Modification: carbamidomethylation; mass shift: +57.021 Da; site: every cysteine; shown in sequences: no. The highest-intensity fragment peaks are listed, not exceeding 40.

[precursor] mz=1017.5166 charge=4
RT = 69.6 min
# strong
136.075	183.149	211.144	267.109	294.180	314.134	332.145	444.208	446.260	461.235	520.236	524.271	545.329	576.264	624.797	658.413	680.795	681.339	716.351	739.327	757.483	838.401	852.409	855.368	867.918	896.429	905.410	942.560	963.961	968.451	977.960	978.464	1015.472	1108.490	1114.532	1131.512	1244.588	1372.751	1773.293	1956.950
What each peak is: 136.075 [imm(Y)] | 314.134 [internal TET-H2O] | 332.145 [internal TET] | 444.208 [b8-H2O 2+] | 446.260 [y4] | 545.329 [y5] | 624.797 [b11 2+] | 658.413 [y6] | 681.339 [b12 2+] | 757.483 [y7] | 867.918 [b16 2+] | 896.429 [b17 2+] | 905.410 [b8] | 942.560 [y9] | 977.960 [b18 2+]
Rank 1: ISEETHHALTELSTNAGYPITETLSGSGDLGQVLVDAIK (confidence 90%)
Formula: C176H284N46O64
Mass error: -0.2 ppm
Backbone bonds with an ion: 11 of 38
From protein: Universal stress protein A (uspA, P0AED2)
Taxon: Escherichia coli
Measured neutral mass: 4066.037 Da

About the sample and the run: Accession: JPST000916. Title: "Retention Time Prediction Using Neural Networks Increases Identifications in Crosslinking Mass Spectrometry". The biological source of the sample is Escherichia coli. E. coli K-12 lysate SEC-fractionated, crosslinked with DSS, pooled, reduced/alkylated, LysC/trypsin digested, SCX and hSAX fractionated; nano-RP C18 50 cm LC, Q Exactive HF (or Fusion Lumos), top10 stepped-HCD, precursors z=3-6. Experimental condition: material: Fanconi anaemia monoubiquitin ligase complex; extract: SCX fractionation; fraction: SCX 25 to 28. The peptides come from proteins digested with trypsin.